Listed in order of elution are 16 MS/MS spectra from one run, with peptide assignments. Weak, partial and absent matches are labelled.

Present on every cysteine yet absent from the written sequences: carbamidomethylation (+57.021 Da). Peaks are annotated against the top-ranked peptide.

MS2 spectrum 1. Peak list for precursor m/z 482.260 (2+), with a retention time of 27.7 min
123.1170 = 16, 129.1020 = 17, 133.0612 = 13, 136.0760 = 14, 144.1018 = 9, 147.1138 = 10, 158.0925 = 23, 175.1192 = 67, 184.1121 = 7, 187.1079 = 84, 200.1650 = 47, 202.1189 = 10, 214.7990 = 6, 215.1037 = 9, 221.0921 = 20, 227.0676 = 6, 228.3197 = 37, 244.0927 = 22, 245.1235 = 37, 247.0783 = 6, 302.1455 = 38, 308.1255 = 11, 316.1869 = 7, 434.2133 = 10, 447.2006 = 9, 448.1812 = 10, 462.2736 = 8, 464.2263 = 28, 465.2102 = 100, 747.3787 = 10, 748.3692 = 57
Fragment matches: none made
Assignment: unknown
Measured neutral mass: 962.505 Da

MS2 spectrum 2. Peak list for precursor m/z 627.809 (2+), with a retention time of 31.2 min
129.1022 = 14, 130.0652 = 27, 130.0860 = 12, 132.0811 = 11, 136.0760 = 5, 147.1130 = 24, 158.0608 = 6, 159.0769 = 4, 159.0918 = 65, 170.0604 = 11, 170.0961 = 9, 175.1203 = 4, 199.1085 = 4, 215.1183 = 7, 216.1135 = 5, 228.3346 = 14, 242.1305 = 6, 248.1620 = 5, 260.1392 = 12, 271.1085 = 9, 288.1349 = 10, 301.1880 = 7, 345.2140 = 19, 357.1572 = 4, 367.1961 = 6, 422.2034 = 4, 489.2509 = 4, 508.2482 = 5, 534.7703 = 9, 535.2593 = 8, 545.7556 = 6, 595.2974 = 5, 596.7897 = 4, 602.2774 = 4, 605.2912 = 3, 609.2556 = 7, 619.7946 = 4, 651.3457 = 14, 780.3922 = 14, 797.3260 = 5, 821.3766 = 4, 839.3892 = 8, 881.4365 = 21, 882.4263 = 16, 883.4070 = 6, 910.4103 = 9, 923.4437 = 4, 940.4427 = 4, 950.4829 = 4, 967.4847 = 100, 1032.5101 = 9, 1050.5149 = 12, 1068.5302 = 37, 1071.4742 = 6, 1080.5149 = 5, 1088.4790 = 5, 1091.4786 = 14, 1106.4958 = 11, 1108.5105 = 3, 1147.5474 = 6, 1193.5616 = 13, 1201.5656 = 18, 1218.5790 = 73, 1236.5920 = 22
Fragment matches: none made
Assignment: unassigned
Measured neutral mass: 1253.603 Da

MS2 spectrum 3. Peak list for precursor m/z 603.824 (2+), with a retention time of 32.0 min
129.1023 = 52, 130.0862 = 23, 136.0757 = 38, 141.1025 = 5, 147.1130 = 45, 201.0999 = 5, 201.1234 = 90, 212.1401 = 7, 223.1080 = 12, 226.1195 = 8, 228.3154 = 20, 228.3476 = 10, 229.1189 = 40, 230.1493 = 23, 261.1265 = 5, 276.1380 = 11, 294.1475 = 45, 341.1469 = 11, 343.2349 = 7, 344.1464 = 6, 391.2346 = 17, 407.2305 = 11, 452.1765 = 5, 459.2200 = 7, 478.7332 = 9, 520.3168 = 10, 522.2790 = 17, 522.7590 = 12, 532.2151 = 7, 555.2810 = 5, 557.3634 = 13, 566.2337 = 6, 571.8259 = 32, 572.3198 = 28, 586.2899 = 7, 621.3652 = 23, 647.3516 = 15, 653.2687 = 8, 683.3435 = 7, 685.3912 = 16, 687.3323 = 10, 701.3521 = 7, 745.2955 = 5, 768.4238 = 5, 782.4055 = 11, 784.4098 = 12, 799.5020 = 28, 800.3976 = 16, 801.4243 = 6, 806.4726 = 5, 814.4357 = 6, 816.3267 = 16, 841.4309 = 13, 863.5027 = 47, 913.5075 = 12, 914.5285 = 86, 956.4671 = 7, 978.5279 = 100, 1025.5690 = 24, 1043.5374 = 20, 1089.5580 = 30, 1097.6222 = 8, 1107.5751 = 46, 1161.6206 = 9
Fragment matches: none made
Assignment: no reliable match
Measured neutral mass: 1205.633 Da

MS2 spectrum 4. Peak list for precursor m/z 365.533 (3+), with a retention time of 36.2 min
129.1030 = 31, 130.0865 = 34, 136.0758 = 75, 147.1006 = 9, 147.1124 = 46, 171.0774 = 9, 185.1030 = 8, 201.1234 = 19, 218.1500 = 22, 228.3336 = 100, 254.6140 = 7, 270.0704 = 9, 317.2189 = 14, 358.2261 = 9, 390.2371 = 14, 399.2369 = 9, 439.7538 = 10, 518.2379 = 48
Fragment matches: y1 +K 147.1124, y2 +A 218.1500, y3 +V 317.2189, y6^2+ +RLE 358.2261, y7^2+ +Y 439.7538, y1-H2O 129.1030, y1-NH3 130.0865, y2-NH3 201.1234, b4-H2O 518.2379, RLE internal 399.2369, imm(Y) 136.0758
Assignment: ESYRLEVAK, highly likely, 95%
Monoisotopic mass: 1093.5768 Da | Measured neutral mass: 1093.577 Da

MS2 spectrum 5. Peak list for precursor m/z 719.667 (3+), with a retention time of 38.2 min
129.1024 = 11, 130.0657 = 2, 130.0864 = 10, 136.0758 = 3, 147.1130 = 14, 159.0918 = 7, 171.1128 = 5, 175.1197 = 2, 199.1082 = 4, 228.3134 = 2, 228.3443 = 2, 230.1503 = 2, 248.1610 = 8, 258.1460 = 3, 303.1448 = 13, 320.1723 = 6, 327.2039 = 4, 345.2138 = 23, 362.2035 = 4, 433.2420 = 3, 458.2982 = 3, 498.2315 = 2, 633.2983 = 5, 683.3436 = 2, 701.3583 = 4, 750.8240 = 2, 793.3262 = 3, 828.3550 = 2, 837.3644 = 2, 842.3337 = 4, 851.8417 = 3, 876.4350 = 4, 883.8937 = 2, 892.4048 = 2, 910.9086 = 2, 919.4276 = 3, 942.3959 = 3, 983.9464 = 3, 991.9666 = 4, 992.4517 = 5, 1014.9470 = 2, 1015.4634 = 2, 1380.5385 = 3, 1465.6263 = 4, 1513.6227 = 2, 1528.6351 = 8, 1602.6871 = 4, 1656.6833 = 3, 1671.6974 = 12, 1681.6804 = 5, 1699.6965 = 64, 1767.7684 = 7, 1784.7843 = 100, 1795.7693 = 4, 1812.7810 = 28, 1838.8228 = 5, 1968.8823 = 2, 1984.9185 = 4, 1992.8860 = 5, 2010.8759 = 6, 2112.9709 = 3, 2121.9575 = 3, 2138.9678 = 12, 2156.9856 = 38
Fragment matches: none made
Assignment: none found
Measured neutral mass: 2155.979 Da

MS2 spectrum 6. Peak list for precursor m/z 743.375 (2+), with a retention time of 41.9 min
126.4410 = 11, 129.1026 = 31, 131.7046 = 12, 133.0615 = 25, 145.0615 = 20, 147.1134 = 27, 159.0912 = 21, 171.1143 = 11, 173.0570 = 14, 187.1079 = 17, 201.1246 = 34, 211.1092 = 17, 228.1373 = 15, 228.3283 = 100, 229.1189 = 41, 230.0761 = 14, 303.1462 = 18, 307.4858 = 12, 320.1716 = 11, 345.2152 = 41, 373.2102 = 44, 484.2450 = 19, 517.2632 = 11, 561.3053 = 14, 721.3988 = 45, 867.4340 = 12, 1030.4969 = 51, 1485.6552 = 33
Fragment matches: y1 +K 147.1134, y3 +PE 373.2102, y9 1030.4969, b2 +EV 229.1189, y1-H2O 129.1026, y4-H2O 484.2450, b2-H2O 211.1092, b8-H2O 867.4340, a2 201.1246
Assignment: EVVQETQAVEPEK, highly likely, 85%
Monoisotopic mass: 1484.7359 Da | Measured neutral mass: 1484.735 Da

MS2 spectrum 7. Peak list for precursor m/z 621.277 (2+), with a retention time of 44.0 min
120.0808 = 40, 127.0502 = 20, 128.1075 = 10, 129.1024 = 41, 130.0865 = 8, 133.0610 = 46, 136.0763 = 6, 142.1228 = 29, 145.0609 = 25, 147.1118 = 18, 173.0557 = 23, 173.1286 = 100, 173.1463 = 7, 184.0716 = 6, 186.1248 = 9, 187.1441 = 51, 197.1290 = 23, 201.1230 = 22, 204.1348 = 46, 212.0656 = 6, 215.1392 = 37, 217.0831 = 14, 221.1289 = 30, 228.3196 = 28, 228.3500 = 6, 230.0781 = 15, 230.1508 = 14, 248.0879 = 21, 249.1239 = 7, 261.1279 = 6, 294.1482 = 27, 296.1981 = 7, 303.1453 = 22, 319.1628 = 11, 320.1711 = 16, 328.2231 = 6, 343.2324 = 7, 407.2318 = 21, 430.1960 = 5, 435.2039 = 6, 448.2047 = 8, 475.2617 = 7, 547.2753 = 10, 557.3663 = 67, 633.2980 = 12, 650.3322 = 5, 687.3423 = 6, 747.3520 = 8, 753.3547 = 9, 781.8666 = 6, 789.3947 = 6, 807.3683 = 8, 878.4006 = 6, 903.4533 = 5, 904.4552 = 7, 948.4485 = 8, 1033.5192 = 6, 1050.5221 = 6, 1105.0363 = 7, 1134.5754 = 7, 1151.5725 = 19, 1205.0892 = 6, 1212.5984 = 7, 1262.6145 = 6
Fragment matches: y1 +K 147.1118, y3 +CQ 435.2039, y7 807.3683, y8 +A 878.4006, b2 +TD 217.0831, y1-H2O 129.1024, y1-NH3 130.0865, imm(F) 120.0808
Assignment: TDFADASVCQK, more likely than not, 80%
Measured neutral mass: 1240.539 Da

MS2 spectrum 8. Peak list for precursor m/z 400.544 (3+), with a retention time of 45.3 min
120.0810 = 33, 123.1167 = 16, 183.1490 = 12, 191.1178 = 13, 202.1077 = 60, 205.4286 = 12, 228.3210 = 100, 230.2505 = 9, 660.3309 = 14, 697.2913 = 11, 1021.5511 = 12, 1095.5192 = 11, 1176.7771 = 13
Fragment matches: y6 660.3309, a2 191.1178, imm(F) 120.0810
Assignment: AFLAHEGLADR, about even, 60%
Measured neutral mass: 1198.610 Da

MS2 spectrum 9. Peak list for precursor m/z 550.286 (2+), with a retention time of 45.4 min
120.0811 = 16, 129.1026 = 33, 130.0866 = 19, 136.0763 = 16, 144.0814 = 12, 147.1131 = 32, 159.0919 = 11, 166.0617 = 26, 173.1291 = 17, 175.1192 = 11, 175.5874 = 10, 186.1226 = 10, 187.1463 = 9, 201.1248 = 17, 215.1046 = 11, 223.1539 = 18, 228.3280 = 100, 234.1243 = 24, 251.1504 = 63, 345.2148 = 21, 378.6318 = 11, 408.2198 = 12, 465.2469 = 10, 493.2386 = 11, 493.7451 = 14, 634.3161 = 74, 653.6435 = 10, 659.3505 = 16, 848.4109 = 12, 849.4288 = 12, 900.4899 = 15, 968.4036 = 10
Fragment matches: y1 +K 147.1131, y3 +NF 408.2198, y5 +PE 634.3161, y7 +VD 848.4109, y8^2+ +H 493.2386, b2 +LH 251.1504, b4 +VD 465.2469, y1-H2O 129.1026, y1-NH3 130.0866, a2 223.1539, imm(F) 120.0811, y8^2+ isotope 493.7451
Assignment: LHVDPENFK isolated at M+1, highly likely, 85%
Monoisotopic mass: 1097.5506 Da | Measured neutral mass: 1098.557 Da (M+1 peak)

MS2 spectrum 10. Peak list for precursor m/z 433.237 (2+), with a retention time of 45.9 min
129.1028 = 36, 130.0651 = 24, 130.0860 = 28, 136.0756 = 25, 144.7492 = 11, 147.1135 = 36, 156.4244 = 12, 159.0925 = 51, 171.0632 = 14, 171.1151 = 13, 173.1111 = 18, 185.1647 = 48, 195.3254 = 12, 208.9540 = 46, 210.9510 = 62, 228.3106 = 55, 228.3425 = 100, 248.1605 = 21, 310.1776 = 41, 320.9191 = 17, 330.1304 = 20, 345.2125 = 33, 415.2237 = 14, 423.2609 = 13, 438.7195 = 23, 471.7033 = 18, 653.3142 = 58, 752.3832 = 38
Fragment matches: y1 +K 147.1135, y2 +Y 310.1776, y3 +I 423.2609, y5 +DD 653.3142, y6 +V 752.3832, y1-H2O 129.1028, y1-NH3 130.0860, a2 185.1647, VDD internal 330.1304, imm(Y) 136.0756
Assignment: IVDDIYK, highly likely, 90%
Monoisotopic mass: 864.4593 Da | Measured neutral mass: 864.459 Da

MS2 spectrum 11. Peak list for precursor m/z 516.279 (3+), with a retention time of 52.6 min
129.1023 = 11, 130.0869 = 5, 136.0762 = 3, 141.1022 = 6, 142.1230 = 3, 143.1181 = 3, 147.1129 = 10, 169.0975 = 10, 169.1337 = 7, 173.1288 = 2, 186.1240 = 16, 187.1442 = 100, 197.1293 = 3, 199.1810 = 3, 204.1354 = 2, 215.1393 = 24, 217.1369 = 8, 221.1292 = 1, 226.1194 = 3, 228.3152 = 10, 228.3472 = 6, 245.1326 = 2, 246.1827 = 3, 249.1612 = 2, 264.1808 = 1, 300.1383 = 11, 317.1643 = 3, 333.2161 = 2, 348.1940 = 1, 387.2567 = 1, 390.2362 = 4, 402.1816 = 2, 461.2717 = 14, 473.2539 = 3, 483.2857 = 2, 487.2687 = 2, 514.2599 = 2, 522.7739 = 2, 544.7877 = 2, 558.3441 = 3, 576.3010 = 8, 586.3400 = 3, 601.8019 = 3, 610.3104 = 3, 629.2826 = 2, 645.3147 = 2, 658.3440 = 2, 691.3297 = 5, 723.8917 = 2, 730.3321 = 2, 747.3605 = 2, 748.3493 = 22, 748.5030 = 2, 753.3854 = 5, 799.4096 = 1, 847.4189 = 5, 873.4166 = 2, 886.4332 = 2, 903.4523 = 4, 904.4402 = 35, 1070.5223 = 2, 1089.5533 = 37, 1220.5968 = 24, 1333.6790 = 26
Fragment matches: y1 +K 147.1129, y3 +DK 390.2362, y4 +A 461.2717, y10^2+ 487.2687, b2 +IT 215.1393, y1-H2O 129.1023, y1-NH3 130.0869, b2-H2O 197.1293, a2 187.1442, NMGV internal 402.1816
Assignment: ITLNMGVGEAVADKK isolated at M+1, less likely, 15%; alternatively KGQGYKLAENDPVK, less likely, 15%
Measured neutral mass: 1545.815 Da (M+1 peak)

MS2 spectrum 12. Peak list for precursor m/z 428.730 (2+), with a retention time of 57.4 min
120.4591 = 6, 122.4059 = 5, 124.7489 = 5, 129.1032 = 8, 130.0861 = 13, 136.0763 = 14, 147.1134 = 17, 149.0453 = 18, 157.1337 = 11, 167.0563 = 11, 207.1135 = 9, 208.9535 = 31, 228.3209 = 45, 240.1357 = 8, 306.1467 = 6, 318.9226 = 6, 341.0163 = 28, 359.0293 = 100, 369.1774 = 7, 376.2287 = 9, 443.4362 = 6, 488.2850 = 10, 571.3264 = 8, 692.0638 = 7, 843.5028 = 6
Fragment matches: none made
Assignment: no reliable match
Measured neutral mass: 855.445 Da

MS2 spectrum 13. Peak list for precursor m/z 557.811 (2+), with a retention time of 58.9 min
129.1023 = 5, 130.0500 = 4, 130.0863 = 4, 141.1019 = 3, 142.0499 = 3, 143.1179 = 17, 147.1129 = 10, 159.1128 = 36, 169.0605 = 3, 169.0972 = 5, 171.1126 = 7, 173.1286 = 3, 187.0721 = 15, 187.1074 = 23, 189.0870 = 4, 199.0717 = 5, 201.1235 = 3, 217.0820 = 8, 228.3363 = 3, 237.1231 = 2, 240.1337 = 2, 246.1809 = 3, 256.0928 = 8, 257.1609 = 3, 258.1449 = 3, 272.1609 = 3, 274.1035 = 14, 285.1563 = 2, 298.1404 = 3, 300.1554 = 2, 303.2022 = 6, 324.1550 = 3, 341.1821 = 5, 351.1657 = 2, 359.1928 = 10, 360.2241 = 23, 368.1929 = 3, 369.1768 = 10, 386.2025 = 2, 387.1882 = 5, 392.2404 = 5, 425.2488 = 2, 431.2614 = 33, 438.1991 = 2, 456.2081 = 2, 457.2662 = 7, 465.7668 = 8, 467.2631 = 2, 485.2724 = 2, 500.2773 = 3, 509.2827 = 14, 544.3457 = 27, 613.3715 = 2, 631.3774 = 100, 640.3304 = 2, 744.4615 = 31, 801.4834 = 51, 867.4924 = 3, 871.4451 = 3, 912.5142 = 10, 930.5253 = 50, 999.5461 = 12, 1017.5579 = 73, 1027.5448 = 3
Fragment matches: none made
Assignment: no reliable match
Measured neutral mass: 1113.607 Da

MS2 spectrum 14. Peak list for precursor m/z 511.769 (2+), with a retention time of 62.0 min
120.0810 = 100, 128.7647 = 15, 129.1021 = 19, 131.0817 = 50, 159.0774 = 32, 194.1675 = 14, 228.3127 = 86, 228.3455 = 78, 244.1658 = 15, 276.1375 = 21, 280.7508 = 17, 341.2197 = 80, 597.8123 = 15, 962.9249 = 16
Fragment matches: y2 +PK 244.1658, y3 +P 341.2197, b2 +SA 159.0774, y1-H2O 129.1021, a2 131.0817, imm(F) 120.0810
Assignment: SAFQFTPPK, more likely than not, 65%
Measured neutral mass: 1021.523 Da

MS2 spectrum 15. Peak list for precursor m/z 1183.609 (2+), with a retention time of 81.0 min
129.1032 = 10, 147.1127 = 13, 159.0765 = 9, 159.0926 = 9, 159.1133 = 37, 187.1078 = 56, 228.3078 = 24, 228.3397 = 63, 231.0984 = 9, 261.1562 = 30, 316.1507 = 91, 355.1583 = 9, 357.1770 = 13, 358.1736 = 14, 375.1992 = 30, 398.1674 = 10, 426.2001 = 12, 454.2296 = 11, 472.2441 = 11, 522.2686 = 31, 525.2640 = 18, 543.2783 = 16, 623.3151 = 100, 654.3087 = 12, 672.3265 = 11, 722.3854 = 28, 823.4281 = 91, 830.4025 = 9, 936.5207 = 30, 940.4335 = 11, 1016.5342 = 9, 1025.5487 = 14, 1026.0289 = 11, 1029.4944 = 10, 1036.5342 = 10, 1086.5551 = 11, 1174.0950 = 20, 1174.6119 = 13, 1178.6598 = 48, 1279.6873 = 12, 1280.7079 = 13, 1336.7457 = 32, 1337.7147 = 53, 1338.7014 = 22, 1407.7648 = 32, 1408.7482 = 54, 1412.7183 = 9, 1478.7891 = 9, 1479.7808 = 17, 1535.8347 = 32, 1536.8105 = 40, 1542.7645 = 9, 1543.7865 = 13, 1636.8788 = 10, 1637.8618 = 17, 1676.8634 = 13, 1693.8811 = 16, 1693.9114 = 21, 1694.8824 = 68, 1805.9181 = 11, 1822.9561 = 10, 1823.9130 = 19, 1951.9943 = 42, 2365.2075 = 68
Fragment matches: none made
Assignment: none found
Measured neutral mass: 2365.203 Da

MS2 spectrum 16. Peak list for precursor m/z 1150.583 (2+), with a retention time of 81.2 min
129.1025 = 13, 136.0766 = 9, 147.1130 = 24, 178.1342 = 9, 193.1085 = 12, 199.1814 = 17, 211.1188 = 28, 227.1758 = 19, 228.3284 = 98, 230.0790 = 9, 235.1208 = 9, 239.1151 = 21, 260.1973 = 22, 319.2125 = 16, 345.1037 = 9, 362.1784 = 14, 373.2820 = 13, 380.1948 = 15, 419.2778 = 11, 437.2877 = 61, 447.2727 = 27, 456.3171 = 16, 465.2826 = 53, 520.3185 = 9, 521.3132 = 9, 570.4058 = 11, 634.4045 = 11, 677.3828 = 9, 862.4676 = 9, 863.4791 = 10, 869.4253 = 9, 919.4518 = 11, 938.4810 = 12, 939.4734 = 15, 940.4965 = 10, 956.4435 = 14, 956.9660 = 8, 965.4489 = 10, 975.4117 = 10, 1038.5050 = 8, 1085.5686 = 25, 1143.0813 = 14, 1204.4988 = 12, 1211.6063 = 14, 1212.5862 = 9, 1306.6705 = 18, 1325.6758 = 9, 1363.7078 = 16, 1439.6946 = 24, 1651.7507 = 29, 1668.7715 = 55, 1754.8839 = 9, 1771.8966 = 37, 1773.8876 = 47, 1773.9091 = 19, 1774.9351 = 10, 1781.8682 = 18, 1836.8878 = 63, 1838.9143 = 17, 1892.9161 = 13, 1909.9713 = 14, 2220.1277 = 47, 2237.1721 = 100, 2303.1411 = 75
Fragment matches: none made
Assignment: unidentified
Measured neutral mass: 2299.151 Da

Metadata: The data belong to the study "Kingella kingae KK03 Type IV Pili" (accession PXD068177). Derived from Kingella kingae PYKK081. Conditions of this sample: strain: KK03; genotype: wild type; material: purified type IV pili; medium: chocolate agar. The protease used was trypsin. Measured on Orbitrap Exploris 480.